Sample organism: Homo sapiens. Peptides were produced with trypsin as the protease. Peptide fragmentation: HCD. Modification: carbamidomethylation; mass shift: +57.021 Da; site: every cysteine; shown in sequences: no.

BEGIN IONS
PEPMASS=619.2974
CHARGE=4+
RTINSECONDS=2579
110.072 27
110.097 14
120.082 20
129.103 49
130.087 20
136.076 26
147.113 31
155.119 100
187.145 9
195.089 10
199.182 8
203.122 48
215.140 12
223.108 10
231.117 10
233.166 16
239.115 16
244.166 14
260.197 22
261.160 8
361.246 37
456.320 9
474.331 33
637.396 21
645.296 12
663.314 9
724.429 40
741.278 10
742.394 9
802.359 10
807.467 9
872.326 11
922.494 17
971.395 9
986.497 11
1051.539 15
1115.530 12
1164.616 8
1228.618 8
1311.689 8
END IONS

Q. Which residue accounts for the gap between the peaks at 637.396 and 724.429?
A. Spacing 87.033 -> serine (S), residue mass 87.032.

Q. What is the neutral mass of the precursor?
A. By the relation M = (m/z − 1.00728) × 4, M is 2473.160 Da.

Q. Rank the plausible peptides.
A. VMDTHGSNEKFLEDM(+15.99)SYLTLK [very strong, 99%]

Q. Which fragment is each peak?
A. immonium H (110.072), immonium F (120.082), y1-H2O (129.103), y1-NH3 (130.087), immonium Y (136.076), y1 (147.113), int LT-CO (187.145), int HG (195.089), a2 (203.122), int LT (215.140), b2 (231.117), int FL-CO (233.166), int TH (239.115), y2 (260.197), int FL (261.160), y3 (361.246), y4-H2O (456.320), y4 (474.331), y5 (637.396), y6 (724.429), b14²⁺ (802.359), y7-CH4SO (807.467), y8-CH4SO (922.494), b9 (971.395), y8 (986.497), y9-CH4SO (1051.539), y9 (1115.530), y10-CH4SO (1164.616), y10 (1228.618), y11-CH4SO (1311.689)

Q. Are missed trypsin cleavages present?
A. 1, on the C-terminal side of K10.